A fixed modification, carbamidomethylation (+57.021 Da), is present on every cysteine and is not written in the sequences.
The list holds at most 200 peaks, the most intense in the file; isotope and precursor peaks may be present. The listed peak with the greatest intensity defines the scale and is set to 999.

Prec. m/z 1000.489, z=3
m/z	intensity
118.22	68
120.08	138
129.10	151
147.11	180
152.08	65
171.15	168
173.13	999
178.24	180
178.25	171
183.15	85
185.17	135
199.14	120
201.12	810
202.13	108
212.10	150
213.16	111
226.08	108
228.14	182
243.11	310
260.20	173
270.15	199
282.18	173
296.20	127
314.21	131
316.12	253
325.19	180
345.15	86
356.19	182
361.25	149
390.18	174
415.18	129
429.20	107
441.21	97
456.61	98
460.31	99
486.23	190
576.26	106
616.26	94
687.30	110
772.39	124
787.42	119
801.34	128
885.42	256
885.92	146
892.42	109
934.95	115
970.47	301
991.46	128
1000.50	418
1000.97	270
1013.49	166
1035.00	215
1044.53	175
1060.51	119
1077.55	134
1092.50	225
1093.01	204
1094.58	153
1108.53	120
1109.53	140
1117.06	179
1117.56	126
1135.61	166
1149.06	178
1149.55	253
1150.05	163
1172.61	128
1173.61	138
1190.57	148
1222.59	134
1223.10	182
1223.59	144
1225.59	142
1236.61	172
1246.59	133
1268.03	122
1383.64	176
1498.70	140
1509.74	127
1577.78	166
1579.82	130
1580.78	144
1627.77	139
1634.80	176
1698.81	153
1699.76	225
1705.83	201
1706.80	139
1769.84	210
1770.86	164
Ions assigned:
173.13	a(2)
201.12	b(2)
1000.50	precursor+++
970.47	y(17)++
885.42	y(15)++
316.12	internal-DEA
1092.50	y(19)++
1035.00	y(18)++
1769.84	y(15)
1093.01	y(19)++ iso1
1223.10	y(21)++ iso1
356.19	internal-INQ
147.11	y(1)
1117.06	y(20)-CH4SO++
1149.06	y(20)++
1634.80	y(14)-CH4SO
1044.53	y(9)-CH4SO
390.18	internal-NQF
260.20	y(2)
1236.61	y(10)
1770.86	y(15) iso1
1698.81	y(14)
129.10	y(1)-H2O
361.25	y(3)
885.92	y(15)++ iso1
1223.59	y(21)++ iso2
1498.70	y(12)
1109.53	y(9) iso1
1627.77	y(13)
120.08	imm(F)
1222.59	y(21)++
314.21	b(3)
296.20	b(3)-H2O
1117.56	y(20)-CH4SO++ iso1
1108.53	y(9)
787.42	y(7)-CH4SO
1060.51	y(19)-CH4SO++
934.95	y(16)++
202.13	b(2) iso1
429.20	internal-LDEA
460.31	y(4)
Putative peptide: TVINQFLDEAVAAEDFKQEEDM[Oxidation]VTLK (99%)
Elemental formula: C131H207N31O47S
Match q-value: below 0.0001
Source protein: Protein phosphatase ppm-1.A (ppm-1.A, Q19775)
Species: Caenorhabditis elegans
Order not fixed by the main ion series: T1-V2, N4-Q5, D15-F16, Q18-M22

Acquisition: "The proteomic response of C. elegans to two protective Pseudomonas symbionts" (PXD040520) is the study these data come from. The sample was prepared from Caenorhabditis elegans. Conditions of this sample: material: whole body; genotype: wild type; treatment: Pseudomonas lurida MYb11; time: 12 h post L4 (young adult); medium: peptone-free medium plates. Proteins were cut into peptides with trypsin. Recorded with HCD fragmentation (instrument: Orbitrap Fusion Lumos).